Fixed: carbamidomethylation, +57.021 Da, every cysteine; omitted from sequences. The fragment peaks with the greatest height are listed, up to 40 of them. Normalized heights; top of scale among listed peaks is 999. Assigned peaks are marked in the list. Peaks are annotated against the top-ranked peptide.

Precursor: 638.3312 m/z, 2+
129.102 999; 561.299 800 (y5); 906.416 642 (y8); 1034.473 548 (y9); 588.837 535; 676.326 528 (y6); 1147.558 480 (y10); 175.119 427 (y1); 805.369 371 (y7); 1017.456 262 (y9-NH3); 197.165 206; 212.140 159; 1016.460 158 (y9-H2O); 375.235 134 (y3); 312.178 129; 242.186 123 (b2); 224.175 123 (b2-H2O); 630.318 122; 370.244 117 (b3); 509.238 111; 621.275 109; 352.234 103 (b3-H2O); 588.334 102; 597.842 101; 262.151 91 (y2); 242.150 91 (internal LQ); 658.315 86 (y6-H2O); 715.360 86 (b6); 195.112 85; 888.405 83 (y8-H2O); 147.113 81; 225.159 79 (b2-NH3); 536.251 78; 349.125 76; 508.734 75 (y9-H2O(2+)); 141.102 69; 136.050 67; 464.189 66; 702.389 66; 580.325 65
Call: KLQTEN(deam)GELSR (prob. 0.99)
Chemical formula: C52H90N16O21 | Precursor mass error: +0.9 ppm

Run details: The material is from Homo sapiens. Sample details: clinical group: histologically normal; time: adult; material: heart; extract: basic reversed-phase peptide fractionation; method: basic reversed-phase fractionation, LTQ Orbitrap Elite; fraction: 01. Which fragmentation method? HCD.